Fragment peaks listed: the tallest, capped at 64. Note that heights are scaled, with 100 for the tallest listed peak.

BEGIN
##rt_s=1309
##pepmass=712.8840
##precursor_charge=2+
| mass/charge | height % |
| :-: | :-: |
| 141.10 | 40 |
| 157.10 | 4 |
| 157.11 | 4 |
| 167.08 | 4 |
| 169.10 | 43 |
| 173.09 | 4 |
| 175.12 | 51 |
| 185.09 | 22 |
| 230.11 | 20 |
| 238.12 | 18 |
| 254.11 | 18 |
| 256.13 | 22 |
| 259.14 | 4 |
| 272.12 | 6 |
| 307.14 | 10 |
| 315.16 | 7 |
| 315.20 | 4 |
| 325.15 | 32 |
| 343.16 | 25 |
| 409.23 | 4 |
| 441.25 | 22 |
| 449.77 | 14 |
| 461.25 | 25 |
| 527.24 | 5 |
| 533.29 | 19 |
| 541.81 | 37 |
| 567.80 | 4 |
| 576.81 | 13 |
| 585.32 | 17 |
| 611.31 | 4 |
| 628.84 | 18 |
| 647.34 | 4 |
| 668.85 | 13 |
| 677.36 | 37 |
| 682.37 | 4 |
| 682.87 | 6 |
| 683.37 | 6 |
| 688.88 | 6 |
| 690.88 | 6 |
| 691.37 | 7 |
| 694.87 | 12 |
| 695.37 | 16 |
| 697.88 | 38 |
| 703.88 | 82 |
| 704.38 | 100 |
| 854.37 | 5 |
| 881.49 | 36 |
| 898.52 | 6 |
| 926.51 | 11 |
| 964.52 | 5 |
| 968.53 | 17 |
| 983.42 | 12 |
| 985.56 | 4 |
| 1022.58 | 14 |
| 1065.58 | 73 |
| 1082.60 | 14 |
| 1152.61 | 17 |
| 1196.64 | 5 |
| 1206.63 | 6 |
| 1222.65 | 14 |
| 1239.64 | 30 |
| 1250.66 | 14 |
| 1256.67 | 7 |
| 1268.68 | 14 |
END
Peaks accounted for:
- y1+ +R, 175.12
- y4+ +GQT, 461.25
- y8+, 898.52
- y8++, 449.77
- y9+ +S, 985.56
- y10+ +P, 1082.60
- y10++, 541.81
- y11++ +S, 585.32
- y12+ +S, 1256.67
- y12++, 628.84
- y13++ +P, 677.36
- b2+ +AP, 169.10
- b3+ +S, 256.13
- b4+ +S, 343.16
- b6+ +PS, 527.24
- b10+, 964.52
- b13+ +GQT, 1250.66
- y1-H2O+, 157.11
- y2-NH3+, 259.14
- y8-NH3+, 881.49
- y8-NH3++, 441.25
- y9-NH3+, 968.53
- y10-NH3+, 1065.58
- y10-NH3++, 533.29
- y11-NH3+, 1152.61
- y11-NH3++, 576.81
- y12-NH3+, 1239.64
- y13-NH3++, 668.85
- b3-H2O+, 238.12
- b4-H2O+, 325.15
- a2+, 141.10
- a4+, 315.16
- a13+, 1222.65
- precursor-H2O++, 703.88
- precursor-NH3++, 704.38
- PS-CO internal, 157.10
- PS-H2O internal, 167.08
- PS internal, 185.09
- QT internal, 230.11
- PSS-H2O internal, 254.11
- PSS internal, 272.12
Best match: APSSPSPALRGQTR (confident)
Formula: C59H101N21O20; Calculated monoisotopic mass: 1423.7532 Da; Error: +0.2 ppm; Bond coverage: 8 of 13; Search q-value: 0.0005; Stretches of unproven order: P7-R10, G11-T13

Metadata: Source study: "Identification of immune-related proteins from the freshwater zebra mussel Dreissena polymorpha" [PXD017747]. The biological material was derived from Dreissena polymorpha. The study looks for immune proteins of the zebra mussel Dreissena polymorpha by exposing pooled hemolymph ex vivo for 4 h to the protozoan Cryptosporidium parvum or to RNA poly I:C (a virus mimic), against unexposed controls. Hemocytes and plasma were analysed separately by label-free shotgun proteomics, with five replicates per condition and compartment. Digestion protease: trypsin. MS/MS acquired on Q Exactive HF.